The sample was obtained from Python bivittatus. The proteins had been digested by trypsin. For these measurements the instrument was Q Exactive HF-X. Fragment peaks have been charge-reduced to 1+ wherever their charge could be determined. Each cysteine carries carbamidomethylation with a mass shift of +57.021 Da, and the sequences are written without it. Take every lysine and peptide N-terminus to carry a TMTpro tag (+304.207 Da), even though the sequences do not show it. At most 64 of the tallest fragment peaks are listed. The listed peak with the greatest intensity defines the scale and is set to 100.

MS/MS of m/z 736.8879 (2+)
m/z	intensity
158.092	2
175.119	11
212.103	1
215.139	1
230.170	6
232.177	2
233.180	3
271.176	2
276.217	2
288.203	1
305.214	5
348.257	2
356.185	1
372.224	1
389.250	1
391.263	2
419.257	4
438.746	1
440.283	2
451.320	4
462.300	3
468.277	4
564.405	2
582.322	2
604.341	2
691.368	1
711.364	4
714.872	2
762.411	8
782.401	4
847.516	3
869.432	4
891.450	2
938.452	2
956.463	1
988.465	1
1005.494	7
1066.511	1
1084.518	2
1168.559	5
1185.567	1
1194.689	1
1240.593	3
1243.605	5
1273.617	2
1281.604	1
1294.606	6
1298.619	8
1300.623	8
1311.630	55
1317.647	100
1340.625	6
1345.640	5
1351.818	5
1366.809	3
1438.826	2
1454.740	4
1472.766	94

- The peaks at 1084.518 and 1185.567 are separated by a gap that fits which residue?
  The spacing comes out at 101.049. That corresponds to threonine (T), residue mass 101.048.

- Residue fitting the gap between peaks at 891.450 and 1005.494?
  A residue mass of 114.043, that of asparagine (N), matches the observed gap of 114.044.

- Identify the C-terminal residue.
  Arginine, written R.

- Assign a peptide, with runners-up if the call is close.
  YNEASSQTLR (prob. 0.99)

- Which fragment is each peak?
  1472.766 is prec, 175.119 is y1, 762.411 is y7, 1005.494 is y9, 305.214 is whole tag, 711.364 is b3, 869.432 is b5, 468.277 is b1, 782.401 is b4, 891.450 is y8, 440.283 is a1, 582.322 is b2, 158.092 is y1-NH3, 938.452 is b6-H2O, 271.176 is y2-NH3, 604.341 is y5, 1084.518 is b7, 1185.567 is b8, 389.250 is y3, 691.368 is y6, 956.463 is b6, 1066.511 is b7-H2O, 988.465 is y9-NH3, 288.203 is y2, 372.224 is y3-NH3

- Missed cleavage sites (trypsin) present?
  No site was missed.